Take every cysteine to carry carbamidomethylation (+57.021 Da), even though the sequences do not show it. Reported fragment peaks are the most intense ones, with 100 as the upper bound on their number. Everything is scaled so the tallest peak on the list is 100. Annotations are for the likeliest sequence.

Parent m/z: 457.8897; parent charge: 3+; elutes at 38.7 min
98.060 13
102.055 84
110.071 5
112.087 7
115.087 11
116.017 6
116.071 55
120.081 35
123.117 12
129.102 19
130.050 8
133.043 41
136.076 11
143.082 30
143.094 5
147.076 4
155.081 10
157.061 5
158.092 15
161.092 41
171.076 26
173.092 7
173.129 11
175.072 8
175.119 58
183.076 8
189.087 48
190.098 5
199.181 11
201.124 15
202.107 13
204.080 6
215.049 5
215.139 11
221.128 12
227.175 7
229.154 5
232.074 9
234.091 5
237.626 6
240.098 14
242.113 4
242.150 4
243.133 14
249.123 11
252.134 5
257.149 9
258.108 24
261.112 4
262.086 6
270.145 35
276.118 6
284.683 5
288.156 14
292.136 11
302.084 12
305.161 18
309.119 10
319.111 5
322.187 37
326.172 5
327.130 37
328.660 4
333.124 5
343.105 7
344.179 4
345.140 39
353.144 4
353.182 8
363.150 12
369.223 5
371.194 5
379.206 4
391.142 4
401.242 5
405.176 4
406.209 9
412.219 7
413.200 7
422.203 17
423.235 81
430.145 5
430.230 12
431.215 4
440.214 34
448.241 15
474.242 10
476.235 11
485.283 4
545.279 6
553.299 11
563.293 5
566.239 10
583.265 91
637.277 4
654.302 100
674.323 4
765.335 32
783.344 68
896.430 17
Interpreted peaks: 175.119 [y1], 322.187 [y2], 423.235 [y3], 583.265 [y4], 292.136 [y4²⁺], 654.302 [y5], 783.344 [y6], 896.430 [y7], 189.087 [b2], 276.118 [b3], 363.150 [b4], 476.235 [b5], 158.092 [y1-NH3], 305.161 [y2-NH3], 406.209 [y3-NH3], 566.239 [y4-NH3], 637.277 [y5-NH3], 765.335 [y6-H2O], 171.076 [b2-H2O], 258.108 [b3-H2O], 345.140 [b4-H2O], 161.092 [a2], 448.241 [a5], 147.076 [internal-SS-CO], 157.061 [internal-SS-H2O], 173.129 [internal-SL-CO], 175.072 [internal-SS], 199.181 [internal-LL-CO], 201.124 [internal-SL], 204.080 [internal-AC-CO], 215.139 [internal-LE-CO], 221.128 [internal-TF-CO], 227.175 [internal-LL], 232.074 [internal-AC], 234.091 [internal-CT-CO], 243.133 [internal-LE], 249.123 [internal-TF], 262.086 [internal-CT], 270.145 [internal-SSL-H2O], 288.156 [internal-SSL], 333.124 [internal-ACT], 401.242 [internal-SSLL], 102.055 [imm. E], 112.087 [imm. R-NH3], 120.081 [imm. F], 133.043 [imm. C(cam)]
Assignment: STSSLLEACTFR
Reliability: 99%
Not ruled out: none
Modified residues: only the fixed ones
Formula: C57H94N16O21S
Calculated monoisotopic mass: 1370.6500 Da
Share of listed intensity explained: 68%
Organism: Homo sapiens
Precursor neutral mass: 1370.647 Da
Residues the ladder does not order: S1-T2

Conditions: Derived from Homo sapiens. Recorded for this sample: strain: primary adipose-derived stem cells; medium: StemPro E8 serum- and albumin-free medium; time: 24 h preconditioning; method: nanoUPLC C18 reversed phase, Q Exactive Plus, positive mode, label-free. Note that fragmentation was by HCD.